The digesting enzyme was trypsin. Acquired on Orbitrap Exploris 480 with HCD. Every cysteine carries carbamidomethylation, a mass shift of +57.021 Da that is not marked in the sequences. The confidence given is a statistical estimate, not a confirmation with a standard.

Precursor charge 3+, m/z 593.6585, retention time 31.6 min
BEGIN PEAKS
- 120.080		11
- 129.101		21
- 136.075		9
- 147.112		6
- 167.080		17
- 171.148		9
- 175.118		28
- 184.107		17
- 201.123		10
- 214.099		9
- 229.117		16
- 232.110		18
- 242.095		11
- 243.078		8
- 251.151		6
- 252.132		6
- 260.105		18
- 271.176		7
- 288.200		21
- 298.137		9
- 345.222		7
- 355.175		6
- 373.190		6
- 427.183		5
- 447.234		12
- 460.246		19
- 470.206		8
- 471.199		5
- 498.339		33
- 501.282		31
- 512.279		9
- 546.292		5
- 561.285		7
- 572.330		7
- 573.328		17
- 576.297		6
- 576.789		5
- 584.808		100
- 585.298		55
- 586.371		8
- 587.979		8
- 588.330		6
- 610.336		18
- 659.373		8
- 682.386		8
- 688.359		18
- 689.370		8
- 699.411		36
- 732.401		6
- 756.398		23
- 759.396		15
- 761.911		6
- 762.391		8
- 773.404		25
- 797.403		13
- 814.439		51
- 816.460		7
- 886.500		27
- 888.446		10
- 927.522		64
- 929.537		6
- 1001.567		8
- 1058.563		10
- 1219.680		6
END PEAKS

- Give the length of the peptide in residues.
  15 residues in total.

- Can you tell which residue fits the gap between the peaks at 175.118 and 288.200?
  They sit 113.082 apart, and that matches leucine or isoleucine (L/I) (residue mass 113.084).

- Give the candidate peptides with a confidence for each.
  KQM[+15.9949]GVPVHINIEEIR
ID confidence: almost certain, 99%

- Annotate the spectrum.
  - 175.118: y1
- 288.200: y2
- 546.292: y4
- 659.373: y5
- 773.404: y6
- 886.500: y7
- 512.279: y8^2
- 1219.680: y10
- 610.336: y10^2
- 761.911: y13^2
- 756.398: b7
- 447.234: b8^2
- 271.176: y2-NH3
- 120.080: b2-H2O^2
- 587.979: precursor-NH3^3

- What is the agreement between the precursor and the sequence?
  Using the theoretical m/z of 593.6576, one obtains an error of +1.6 ppm.